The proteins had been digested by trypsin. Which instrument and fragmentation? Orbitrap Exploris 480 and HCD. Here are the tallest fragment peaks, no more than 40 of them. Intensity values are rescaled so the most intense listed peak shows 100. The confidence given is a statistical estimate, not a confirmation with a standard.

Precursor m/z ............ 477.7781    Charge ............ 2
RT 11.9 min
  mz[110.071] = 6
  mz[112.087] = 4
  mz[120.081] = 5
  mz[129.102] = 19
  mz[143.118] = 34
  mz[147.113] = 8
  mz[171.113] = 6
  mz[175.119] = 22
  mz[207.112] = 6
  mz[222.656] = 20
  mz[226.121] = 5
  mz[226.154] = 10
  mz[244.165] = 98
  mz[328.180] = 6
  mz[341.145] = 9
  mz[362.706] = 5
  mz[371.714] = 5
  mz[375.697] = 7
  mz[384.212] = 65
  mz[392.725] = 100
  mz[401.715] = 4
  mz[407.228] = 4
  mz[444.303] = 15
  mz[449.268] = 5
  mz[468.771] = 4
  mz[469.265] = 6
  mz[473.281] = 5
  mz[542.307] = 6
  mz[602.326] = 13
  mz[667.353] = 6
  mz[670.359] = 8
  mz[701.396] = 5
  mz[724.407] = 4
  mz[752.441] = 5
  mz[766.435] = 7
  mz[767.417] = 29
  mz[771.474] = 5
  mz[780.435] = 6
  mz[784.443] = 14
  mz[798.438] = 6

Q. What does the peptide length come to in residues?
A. It contains 8 residues.

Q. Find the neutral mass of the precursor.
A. The value is 953.542 Da, the product of (m/z − 1.00728) and 2.

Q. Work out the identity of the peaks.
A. 112.087 = immonium R-NH3; 143.118 = a2; 171.113 = b2; 175.119 = y1; 341.145 = internal PQD; 384.212 = y6-NH3 2+; 392.725 = y6 2+; 444.303 = y3; 449.268 = y7 2+; 468.771 = precursor-H2O 2+; 469.265 = precursor-NH3 2+; 542.307 = y4-NH3; 667.353 = b6; 670.359 = y5-NH3; 752.441 = a7; 766.435 = y6-H2O; 767.417 = y6-NH3; 780.435 = b7; 784.443 = y6

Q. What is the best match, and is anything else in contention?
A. GLPQDRLR [99%]

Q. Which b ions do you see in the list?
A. b2, b6 and b7.

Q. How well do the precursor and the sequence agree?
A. Calculated m/z 477.7776 implies an error of +1.0 ppm.